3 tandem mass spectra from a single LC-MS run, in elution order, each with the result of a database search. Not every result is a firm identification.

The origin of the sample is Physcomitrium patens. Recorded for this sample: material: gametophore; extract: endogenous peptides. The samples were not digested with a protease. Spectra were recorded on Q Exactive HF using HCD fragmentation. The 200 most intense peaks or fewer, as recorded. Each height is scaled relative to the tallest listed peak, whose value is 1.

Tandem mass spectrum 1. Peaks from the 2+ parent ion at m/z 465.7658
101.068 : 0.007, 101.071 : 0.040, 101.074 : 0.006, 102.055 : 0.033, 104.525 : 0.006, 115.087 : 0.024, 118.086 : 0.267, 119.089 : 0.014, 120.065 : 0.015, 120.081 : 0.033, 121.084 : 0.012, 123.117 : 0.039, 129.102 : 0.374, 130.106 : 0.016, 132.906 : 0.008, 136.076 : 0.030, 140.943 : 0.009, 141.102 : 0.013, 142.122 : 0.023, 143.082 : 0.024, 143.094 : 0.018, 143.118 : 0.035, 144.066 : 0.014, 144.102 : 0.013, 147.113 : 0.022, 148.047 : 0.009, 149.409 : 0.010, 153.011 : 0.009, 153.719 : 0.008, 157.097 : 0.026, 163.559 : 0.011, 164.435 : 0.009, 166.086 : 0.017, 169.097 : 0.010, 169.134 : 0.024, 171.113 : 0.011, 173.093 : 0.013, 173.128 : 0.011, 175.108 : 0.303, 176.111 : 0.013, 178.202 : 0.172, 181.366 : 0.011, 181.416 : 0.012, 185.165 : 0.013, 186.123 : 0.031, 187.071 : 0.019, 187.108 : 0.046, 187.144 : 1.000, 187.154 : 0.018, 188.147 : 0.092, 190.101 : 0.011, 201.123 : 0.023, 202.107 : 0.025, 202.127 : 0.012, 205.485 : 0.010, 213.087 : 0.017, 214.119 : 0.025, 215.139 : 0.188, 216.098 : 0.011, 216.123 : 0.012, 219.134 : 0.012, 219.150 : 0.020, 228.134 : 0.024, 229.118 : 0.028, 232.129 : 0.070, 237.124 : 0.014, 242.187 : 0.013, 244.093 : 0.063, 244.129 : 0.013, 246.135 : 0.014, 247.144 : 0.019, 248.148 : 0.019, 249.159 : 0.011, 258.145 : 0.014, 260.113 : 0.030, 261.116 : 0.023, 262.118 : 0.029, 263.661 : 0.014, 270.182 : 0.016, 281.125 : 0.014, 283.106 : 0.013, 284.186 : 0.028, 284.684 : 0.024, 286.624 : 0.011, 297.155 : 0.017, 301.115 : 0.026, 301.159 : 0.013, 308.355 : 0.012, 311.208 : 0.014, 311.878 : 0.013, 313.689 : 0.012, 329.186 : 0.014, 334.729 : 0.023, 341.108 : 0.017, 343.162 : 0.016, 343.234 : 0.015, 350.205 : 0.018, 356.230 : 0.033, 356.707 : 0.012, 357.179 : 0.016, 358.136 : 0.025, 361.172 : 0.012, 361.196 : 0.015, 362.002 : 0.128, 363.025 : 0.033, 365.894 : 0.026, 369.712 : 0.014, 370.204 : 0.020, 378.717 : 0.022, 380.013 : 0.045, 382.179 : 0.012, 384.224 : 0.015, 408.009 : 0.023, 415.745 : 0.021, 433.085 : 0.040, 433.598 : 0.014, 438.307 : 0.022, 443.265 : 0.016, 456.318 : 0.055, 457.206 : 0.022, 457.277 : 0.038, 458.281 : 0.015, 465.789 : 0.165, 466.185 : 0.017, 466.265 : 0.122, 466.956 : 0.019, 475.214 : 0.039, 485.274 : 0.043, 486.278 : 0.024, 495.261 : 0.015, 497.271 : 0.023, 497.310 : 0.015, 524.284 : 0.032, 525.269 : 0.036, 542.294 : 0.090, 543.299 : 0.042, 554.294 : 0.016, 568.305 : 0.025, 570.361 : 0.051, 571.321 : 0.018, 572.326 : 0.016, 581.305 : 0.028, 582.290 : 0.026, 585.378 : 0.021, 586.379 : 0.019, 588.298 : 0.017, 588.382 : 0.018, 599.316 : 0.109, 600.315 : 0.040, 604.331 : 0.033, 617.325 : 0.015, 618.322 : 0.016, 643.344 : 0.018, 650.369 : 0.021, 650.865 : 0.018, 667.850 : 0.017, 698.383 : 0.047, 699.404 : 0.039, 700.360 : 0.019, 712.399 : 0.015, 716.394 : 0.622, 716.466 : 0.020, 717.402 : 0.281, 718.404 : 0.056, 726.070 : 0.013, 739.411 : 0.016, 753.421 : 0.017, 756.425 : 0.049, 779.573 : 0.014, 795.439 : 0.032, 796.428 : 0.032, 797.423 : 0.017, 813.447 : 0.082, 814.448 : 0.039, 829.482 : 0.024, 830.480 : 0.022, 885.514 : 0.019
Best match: TIKINEGGV [almost certain, 99%]
Elemental formula: C40H71N11O14 | From protein: Uncharacterized protein (LOC112291799, A0A2K1JIX3) | Taxon: Physcomitrium patens | Measured neutral mass: 929.517 Da
Peak annotations: 102.06 (immonium E) | 118.09 (y1) | 119.09 (y1 13C) | 157.10 (y2-H2O) | 175.11 (y2) | 176.11 (y2 13C) | 187.07 (int(EG)) | 187.14 (a2) | 188.15 (a2 13C) | 214.12 (y3-H2O) | 215.14 (b2) | 216.10 (int(NE-CO)) | 228.13 (int(IN)) | 232.13 (y3) | 242.19 (int(IK)) | 244.09 (int(NE)) | 283.11 (int(NEG-H2O)) | 301.12 (int(NEG)) | 343.16 (y4-H2O) | 343.23 (b3) | 350.21 (b6++) | 356.23 (int(KIN)) | 357.18 (int(INE)) | 358.14 (int(NEGG)) | 361.17 (y4) | 369.71 (b7-H2O++) | 370.20 (b7-NH3++) | 378.72 (b7++) | 438.31 (b4-H2O) | 456.32 (b4) | 457.21 (y5-H2O) | 475.21 (y5) | 485.27 (int(KINE)) | 486.28 (int(KINE) 13C) | 570.36 (b5) | 588.30 (y6) | 698.38 (y7-H2O) | 699.40 (b6) | 716.39 (y7) | 717.40 (y7 13C) | 718.40 (y7 13C2) | 756.43 (b7) | 795.44 (b8-H2O) | 796.43 (b8-NH3) | 813.45 (b8) | 814.45 (b8 13C) | 829.48 (y8) | 830.48 (y8 13C)

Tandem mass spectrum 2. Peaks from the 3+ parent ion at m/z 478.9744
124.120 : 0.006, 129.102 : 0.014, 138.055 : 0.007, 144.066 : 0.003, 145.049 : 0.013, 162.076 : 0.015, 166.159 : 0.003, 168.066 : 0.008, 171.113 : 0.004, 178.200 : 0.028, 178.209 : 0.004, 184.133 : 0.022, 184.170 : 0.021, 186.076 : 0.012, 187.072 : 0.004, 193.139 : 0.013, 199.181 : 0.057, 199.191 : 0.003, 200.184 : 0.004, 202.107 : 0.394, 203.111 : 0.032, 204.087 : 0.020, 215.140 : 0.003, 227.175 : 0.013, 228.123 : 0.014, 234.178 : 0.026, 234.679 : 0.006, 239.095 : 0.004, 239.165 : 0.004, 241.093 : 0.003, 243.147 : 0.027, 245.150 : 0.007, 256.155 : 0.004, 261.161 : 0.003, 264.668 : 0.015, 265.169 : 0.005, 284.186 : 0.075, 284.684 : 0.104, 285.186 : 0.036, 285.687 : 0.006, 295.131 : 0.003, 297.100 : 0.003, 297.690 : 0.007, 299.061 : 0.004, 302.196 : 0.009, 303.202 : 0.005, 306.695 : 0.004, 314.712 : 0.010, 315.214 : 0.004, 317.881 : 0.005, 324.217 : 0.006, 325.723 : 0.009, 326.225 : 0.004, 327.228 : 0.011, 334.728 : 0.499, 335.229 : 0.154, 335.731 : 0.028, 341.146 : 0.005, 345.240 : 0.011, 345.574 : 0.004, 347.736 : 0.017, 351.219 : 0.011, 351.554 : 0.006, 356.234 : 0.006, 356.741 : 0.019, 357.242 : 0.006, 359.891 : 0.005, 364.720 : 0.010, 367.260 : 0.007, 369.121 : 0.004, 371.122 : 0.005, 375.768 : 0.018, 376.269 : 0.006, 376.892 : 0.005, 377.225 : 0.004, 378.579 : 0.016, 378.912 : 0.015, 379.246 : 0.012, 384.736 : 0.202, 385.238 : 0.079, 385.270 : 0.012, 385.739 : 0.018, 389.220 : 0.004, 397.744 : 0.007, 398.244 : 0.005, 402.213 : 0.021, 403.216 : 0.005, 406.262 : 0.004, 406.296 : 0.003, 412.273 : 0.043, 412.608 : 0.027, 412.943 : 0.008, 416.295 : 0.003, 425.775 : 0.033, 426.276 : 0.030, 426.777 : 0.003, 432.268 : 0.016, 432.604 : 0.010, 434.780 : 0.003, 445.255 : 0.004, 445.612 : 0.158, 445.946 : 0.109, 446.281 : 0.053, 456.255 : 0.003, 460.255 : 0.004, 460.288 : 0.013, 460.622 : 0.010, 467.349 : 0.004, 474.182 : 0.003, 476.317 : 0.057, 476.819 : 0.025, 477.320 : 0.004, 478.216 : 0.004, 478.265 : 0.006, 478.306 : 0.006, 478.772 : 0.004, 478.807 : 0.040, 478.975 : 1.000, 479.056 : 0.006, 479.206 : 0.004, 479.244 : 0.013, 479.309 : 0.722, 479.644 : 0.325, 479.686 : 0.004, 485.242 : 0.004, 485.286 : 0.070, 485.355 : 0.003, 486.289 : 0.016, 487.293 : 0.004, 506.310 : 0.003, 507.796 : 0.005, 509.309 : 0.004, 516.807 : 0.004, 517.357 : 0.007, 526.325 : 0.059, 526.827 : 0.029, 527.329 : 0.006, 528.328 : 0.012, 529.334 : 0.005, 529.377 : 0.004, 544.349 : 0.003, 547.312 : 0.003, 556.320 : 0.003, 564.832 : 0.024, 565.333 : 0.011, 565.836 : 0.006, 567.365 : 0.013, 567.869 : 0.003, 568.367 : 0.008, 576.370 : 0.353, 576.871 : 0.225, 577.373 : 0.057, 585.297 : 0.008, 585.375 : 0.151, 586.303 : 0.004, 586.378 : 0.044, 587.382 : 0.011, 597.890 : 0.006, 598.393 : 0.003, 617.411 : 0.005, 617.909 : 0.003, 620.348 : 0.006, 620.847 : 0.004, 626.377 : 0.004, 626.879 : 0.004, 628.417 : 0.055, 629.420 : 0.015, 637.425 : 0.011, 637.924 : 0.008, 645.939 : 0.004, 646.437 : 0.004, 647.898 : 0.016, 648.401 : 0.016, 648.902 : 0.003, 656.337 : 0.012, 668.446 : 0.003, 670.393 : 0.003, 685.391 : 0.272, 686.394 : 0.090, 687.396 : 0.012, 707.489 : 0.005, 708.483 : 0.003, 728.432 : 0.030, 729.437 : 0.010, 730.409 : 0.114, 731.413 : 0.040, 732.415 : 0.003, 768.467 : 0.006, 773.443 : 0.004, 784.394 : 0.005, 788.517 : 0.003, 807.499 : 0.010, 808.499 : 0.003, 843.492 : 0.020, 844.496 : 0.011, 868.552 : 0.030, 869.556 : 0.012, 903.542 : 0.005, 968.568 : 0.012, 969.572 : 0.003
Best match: no confident match
Measured neutral mass: 1433.901 Da

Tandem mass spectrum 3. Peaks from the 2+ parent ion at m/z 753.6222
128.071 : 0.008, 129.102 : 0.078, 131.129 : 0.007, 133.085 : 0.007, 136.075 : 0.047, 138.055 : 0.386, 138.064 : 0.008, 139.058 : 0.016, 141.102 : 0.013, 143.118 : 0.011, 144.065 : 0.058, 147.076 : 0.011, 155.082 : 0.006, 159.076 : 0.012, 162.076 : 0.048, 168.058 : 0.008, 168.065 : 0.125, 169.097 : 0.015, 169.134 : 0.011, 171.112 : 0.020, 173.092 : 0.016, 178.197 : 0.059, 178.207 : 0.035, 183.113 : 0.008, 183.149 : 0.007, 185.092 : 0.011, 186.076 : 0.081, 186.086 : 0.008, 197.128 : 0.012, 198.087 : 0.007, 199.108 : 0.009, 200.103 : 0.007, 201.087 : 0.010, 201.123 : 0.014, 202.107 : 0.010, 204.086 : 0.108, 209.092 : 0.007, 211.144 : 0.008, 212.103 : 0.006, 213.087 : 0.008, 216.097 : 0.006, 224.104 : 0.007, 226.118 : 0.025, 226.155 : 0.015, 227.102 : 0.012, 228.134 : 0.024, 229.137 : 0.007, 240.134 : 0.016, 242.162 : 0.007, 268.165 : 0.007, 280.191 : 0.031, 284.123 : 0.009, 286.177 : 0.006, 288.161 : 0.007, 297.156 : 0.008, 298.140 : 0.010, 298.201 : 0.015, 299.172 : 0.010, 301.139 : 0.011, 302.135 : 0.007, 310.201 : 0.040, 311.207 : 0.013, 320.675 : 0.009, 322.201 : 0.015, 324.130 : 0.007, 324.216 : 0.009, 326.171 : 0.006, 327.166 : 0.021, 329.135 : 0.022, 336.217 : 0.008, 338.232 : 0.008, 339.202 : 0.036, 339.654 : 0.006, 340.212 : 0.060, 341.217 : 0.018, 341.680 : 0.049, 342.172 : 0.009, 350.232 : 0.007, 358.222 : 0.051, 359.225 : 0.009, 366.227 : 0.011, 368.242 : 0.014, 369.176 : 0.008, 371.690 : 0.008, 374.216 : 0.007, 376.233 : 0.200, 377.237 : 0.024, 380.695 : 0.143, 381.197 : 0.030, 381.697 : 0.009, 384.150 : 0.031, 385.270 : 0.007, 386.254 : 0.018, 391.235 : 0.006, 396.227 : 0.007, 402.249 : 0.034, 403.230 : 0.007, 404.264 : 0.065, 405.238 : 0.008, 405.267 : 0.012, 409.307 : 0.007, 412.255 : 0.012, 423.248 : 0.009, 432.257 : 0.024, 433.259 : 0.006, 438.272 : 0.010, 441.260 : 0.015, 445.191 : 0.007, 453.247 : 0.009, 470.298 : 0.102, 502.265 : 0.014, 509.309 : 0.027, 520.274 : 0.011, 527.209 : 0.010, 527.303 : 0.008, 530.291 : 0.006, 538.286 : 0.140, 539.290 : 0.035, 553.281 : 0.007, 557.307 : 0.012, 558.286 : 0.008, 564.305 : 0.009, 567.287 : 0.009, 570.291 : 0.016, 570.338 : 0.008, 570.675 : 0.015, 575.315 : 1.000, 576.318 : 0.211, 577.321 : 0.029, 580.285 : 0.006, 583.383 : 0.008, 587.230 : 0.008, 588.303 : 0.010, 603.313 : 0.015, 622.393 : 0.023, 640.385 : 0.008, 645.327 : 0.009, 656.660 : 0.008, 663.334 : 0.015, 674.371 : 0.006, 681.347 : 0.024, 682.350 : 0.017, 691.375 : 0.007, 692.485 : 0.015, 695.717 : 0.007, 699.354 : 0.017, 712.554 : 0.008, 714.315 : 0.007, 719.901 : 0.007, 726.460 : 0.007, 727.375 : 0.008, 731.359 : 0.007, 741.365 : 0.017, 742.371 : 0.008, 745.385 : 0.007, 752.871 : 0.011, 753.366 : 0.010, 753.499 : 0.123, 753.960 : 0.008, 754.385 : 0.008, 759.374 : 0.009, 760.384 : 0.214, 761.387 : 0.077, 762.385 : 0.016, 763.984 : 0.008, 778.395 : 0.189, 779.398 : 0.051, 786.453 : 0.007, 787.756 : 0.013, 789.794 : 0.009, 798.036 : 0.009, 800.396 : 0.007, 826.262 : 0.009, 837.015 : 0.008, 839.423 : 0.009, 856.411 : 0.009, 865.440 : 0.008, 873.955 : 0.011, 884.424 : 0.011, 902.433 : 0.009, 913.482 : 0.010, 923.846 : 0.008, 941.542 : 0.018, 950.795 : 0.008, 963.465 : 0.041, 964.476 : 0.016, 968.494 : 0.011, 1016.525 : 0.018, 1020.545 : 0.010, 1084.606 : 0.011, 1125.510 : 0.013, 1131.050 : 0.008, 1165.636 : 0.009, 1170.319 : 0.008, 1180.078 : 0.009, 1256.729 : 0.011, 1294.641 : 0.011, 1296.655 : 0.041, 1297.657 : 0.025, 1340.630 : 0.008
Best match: unknown
Measured neutral mass: 1505.230 Da